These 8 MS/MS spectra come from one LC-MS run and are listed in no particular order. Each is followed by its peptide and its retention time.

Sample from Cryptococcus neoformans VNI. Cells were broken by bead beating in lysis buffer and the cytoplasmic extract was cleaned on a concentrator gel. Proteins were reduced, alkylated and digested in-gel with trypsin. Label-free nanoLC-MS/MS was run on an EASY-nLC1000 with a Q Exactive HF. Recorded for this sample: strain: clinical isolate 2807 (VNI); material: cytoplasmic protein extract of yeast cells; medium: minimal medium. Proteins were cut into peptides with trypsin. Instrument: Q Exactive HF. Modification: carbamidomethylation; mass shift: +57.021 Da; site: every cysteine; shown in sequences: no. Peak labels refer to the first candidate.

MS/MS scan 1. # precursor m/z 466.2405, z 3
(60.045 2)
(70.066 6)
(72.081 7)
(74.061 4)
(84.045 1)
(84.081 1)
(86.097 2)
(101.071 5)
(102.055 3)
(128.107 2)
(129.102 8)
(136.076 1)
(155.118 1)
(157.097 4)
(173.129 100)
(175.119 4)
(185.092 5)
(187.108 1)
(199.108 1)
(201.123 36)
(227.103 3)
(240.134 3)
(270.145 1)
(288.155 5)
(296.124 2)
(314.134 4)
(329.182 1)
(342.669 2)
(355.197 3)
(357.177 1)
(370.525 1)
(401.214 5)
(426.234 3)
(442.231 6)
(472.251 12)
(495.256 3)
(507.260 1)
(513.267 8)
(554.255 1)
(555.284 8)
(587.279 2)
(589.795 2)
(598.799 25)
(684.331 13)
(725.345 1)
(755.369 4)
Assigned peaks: y1 +R (175.119); y3 +PE (401.214); y4 +A (472.251); y5 +D (587.279); y6 +P (684.331); y6++ (342.669); y7 +A (755.369); y8++ +K (442.231); y10++ +PE (555.284); y10+++ (370.525); y11++ +S (598.799); b2 +TV (201.123); b3 +S (288.155); y11-H2O++ (589.795); b3-H2O (270.145); a1 (74.061); a2 (173.129); internal-SP-CO (157.097); internal-SP (185.092); internal-VS (187.108); internal-PE-CO (199.108); internal-PE (227.103); internal-SPE-H2O (296.124); internal-SPE (314.134); internal-EKA (329.182); internal-PEK (355.197); internal-PEKA (426.234); S immonium (60.045); P immonium (70.066); V immonium (72.081); E-H2O immonium (84.045); K-NH3 immonium (84.081); E immonium (102.055)
Call: TVSPEKAPDAPER
Confidence: 0.99
Retention time: 24.4 min

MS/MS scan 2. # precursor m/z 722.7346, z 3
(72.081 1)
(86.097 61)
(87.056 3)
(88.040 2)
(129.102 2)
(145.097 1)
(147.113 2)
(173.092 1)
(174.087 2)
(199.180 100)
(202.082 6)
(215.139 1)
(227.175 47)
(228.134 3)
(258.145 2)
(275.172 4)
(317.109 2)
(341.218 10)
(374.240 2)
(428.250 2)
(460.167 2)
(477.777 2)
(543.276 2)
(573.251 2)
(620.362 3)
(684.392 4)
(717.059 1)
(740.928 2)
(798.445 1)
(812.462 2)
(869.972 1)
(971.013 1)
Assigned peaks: y1 +K (147.113); y2 +Q (275.172); y3 +V (374.240); y8 (798.445); y9++ +R (477.777); y12++ +SVV (620.362); y13++ +Q (684.392); y14++ +I (740.928); y15++ +E(me) (812.462); y16++ +D (869.972); b2 +LI (227.175); b3 +N (341.218); b4 +S (428.250); b5 +D (543.276); y1-H2O (129.102); y2-NH3 (258.145); a2 (199.180); p-NH3+++ (717.059); internal-NS-CO (174.087); internal-NS (202.082); internal-IN (228.134); internal-NSD (317.109); internal-NSDE(me) (460.167); V immonium (72.081); L/I immonium (86.097); N immonium (87.056); D immonium (88.040)
Call: LINSDE(me)IQSVVRPAGQAVQK
Confidence: 0.90
Retention time: 78.2 min

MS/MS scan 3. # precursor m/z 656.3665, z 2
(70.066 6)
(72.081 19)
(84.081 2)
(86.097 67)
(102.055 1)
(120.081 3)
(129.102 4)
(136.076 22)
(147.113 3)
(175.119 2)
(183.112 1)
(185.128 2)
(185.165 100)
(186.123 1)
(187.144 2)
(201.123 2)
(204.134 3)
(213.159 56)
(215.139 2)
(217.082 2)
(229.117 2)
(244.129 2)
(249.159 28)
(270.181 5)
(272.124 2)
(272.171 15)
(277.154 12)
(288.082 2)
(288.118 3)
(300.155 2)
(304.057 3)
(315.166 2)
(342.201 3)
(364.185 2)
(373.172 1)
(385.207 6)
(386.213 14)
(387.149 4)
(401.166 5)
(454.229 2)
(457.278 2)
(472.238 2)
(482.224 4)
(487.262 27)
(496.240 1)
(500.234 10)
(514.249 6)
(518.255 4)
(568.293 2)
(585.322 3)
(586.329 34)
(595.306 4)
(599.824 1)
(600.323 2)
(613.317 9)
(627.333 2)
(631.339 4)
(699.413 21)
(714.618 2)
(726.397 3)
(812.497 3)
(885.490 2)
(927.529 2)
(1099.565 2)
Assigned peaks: y1 +R (175.119); y2 +P (272.171); y3 +N (386.213); y4 +T (487.262); y5 +V (586.329); y6 +L (699.413); y7 +L (812.497); y8 +D (927.529); y10 +GD (1099.565); y11++ +V (599.824); b2 +IV (213.159); b3 +G (270.181); b4 +D (385.207); b5 +D (500.234); b6 +L (613.317); b7 +L (726.397); b5-H2O (482.224); b6-H2O (595.306); a2 (185.165); a5 (472.238); a6 (585.322); internal-VT-H2O (183.112); internal-VT (201.123); internal-DL (229.117); internal-VGD (272.124); internal-GDD (288.082); internal-VTN (315.166); internal-DLL (342.201); internal-VGDD (387.149); internal-GDDL (401.166); P immonium (70.066); V immonium (72.081); L/I immonium (86.097); y11++ M+1 (600.323)
Call: IVGDDLLVTNPR
Confidence: 0.99
Retention time: 76.6 min

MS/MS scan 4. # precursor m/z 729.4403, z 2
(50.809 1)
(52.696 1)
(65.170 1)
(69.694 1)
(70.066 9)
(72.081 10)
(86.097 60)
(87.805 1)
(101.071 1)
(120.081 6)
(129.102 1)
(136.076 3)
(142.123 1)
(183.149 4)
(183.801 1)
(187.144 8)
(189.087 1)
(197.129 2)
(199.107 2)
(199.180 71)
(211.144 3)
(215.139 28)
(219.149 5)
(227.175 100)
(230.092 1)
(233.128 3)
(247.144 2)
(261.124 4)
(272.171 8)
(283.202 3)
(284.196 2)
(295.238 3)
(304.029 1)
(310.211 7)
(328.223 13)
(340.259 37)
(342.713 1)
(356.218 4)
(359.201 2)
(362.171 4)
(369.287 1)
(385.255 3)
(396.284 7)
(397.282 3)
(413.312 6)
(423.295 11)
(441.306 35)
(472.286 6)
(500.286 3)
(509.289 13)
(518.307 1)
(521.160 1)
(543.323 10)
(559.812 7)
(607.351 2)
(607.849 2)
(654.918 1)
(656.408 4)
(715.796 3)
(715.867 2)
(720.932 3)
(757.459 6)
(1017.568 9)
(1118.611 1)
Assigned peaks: y2 +PR (272.171); y3 +L (385.255); y4 +S (472.286); y5 +A (543.323); y6 +I (656.408); y7 +T (757.459); y9 +PY (1017.568); y9++ (509.289); y10 +T (1118.611); y10++ (559.812); b2 +LI (227.175); b3 +L (340.259); b4 +T (441.306); y9-H2O++ (500.286); y11-H2O++ (607.351); b4-H2O (423.295); a2 (199.180); a4 (413.312); p-NH3++ (720.932); internal-LP-CO (183.149); internal-LT-CO (187.144); internal-LT-H2O (197.129); internal-TP (199.107); internal-LP (211.144); internal-LT (215.139); internal-PY-CO (233.128); internal-PY (261.124); internal-ILT-H2O (310.211); internal-ILT (328.223); internal-TPY (362.171); P immonium (70.066); L/I immonium (86.097); Y immonium (136.076); y11-H2O++ M+1 (607.849)
Call: LILTPYTIASLPR
Confidence: 0.99
Retention time: 112.3 min

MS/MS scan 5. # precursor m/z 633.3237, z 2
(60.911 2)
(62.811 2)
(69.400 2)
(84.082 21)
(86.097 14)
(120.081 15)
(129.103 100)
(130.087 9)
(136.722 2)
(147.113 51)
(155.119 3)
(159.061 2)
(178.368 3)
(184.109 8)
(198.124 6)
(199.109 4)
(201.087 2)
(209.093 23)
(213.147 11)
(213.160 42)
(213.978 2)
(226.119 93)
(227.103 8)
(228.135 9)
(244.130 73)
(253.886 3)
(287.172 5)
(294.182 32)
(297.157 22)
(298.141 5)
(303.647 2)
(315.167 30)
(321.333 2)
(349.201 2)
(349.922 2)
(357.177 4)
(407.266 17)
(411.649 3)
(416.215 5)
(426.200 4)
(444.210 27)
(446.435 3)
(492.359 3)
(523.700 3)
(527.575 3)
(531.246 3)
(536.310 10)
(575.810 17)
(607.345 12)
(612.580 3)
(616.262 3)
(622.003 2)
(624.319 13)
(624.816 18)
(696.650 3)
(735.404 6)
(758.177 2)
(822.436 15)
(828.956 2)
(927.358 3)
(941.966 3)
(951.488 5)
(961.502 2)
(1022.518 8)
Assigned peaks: y1 +K (147.113); y2 +F (294.182); y3 +L (407.266); y4 +E (536.310); y5 +A (607.345); y6 +Q (735.404); y7 +S (822.436); y8 +E (951.488); y9 +A (1022.518); y10++ +K (575.810); b2 +DK (244.130); b3 +A (315.167); b4 +E (444.210); b5 +S (531.246); y1-H2O (129.103); y1-NH3 (130.087); b2-H2O (226.119); b2-NH3 (227.103); b3-H2O (297.157); b3-NH3 (298.141); b4-H2O (426.200); a3 (287.172); a4 (416.215); p-H2O++ (624.319); p-NH3++ (624.816); internal-AE (201.087); K-NH3 immonium (84.082); L/I immonium (86.097); F immonium (120.081)
Call: DKAESQAELFK
Confidence: 0.99
Retention time: 38.9 min

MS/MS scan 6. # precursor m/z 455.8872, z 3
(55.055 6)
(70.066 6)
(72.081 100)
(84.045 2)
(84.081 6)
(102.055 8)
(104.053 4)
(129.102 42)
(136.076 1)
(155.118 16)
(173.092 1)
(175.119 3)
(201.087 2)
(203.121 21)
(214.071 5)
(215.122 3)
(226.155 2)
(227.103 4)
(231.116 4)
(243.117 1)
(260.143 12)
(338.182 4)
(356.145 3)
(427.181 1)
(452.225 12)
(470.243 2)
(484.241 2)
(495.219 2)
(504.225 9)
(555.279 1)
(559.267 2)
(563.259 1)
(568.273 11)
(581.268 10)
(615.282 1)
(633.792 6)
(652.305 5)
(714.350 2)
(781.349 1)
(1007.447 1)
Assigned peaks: y1 +R (175.119); y2 +Y (338.182); y3 +N (452.225); y4 +E (581.268); y5 +A (652.305); y6 +E (781.349); y8 +PE (1007.447); y8++ (504.225); y9++ +K (568.273); y10++ +M (633.792); b2 +VM (231.116); b6 (714.350); y4-H2O (563.259); y8-H2O++ (495.219); y9-H2O++ (559.267); a2 (203.121); internal-EA-CO (173.092); internal-EA (201.087); internal-KP (226.155); internal-PE (227.103); internal-MK (260.143); internal-PEE (356.145); internal-PEEA (427.181); internal-KPEE (484.241); P immonium (70.066); V immonium (72.081); E-H2O immonium (84.045); K-NH3 immonium (84.081); E immonium (102.055); M immonium (104.053); Y immonium (136.076)
Call: VMKPEEAENYR
Confidence: 0.99
Retention time: 30.3 min

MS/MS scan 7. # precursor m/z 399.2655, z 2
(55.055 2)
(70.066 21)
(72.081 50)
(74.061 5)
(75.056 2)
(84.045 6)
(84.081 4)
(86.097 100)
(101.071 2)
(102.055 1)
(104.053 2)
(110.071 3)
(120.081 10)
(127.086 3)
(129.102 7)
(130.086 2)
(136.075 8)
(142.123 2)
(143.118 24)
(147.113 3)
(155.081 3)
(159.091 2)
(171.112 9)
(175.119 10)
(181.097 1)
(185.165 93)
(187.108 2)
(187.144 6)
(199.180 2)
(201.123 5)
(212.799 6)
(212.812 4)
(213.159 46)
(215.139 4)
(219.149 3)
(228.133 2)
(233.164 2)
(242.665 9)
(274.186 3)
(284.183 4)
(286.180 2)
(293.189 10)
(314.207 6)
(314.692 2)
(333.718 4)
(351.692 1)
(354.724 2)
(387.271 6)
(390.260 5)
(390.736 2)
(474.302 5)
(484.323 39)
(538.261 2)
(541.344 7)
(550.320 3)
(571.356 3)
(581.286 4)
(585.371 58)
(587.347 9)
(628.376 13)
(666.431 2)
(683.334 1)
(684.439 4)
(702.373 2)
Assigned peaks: y1 +R (175.119); y2 +V (274.186); y3 +I (387.271); y4 +P (484.323); y4++ (242.665); y5 +T (585.371); y5++ (293.189); y6 +V (684.439); b2 +LV (213.159); b3 +T (314.207); y5-H2O++ (284.183); y6-H2O (666.431); y6-H2O++ (333.718); a2 (185.165); p-H2O++ (390.260); internal-VT (201.123); P immonium (70.066); V immonium (72.081); T immonium (74.061); L/I immonium (86.097)
Call: LVTPIVR
Confidence: 0.95
Retention time: 49.0 min

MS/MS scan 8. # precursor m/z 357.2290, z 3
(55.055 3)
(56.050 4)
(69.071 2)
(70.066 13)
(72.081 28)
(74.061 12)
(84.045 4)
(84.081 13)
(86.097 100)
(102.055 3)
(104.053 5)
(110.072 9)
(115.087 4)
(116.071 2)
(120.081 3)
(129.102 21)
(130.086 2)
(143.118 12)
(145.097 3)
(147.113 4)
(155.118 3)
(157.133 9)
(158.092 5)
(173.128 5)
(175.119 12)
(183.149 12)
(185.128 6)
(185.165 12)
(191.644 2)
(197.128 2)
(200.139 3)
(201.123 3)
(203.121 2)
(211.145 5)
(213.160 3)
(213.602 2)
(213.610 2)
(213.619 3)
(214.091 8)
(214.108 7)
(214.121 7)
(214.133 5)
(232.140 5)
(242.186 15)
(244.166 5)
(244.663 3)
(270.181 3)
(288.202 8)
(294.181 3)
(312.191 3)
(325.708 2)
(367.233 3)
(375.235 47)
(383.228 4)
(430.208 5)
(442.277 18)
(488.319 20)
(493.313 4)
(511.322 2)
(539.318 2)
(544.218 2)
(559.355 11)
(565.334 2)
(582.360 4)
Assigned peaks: y1 +R (175.119); y2 +I (288.202); y3 +S (375.235); y4 +L (488.319); y4++ (244.663); y5 +A (559.355); b2 +AK (200.139); b5 +PIT (511.322); b6 +A (582.360); y1-NH3 (158.092); b4-NH3++ (197.128); b5-H2O (493.313); b6-NH3 (565.334); b8-NH3++ (383.228); internal-AL-CO (157.133); internal-LS-CO (173.128); internal-PI-CO (183.149); internal-AL (185.128); internal-LS (201.123); internal-PI (211.145); internal-PIT-H2O (294.181); internal-PIT (312.191); P immonium (70.066); T immonium (74.061); K-NH3 immonium (84.081); L/I immonium (86.097)
Call: AKPITALSIR
Confidence: 0.99
Retention time: 44.5 min